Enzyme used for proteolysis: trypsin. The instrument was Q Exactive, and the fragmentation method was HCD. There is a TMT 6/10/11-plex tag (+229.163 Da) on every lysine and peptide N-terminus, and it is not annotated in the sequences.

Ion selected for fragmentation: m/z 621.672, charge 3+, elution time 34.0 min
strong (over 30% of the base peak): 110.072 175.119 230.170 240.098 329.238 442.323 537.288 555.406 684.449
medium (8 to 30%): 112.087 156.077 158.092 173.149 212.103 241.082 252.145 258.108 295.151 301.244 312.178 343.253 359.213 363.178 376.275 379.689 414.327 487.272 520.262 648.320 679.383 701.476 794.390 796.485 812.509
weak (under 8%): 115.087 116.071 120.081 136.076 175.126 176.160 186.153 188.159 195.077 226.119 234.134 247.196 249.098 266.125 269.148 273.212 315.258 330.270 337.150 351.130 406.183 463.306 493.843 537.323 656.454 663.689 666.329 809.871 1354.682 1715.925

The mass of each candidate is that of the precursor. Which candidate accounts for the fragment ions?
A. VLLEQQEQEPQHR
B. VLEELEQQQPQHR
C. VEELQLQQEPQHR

A, peptide VLLEQQEQEPQHR. A count of matched b and y ions gives 11 for A, 6 for B and 7 for C.

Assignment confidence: very high
Fragment annotation:
110.072	imm. H
112.087	imm. R-NH3
158.092	y1-NH3
175.119	y1
226.119	int(PQ)
230.170	cleaved tag
240.098	int(EQ-H2O)
258.108	int(EQ)
266.125	int(QH)
269.148	y4++
295.151	y2-NH3
301.244	a1
312.178	y2
329.238	b1
363.178	int(PQH)
414.327	a2
442.323	b2
520.262	y4-NH3
537.288	y4
555.406	b3
648.320	y5-H2O
656.454	a4
666.329	y5
684.449	b4
794.390	y6
812.509	b5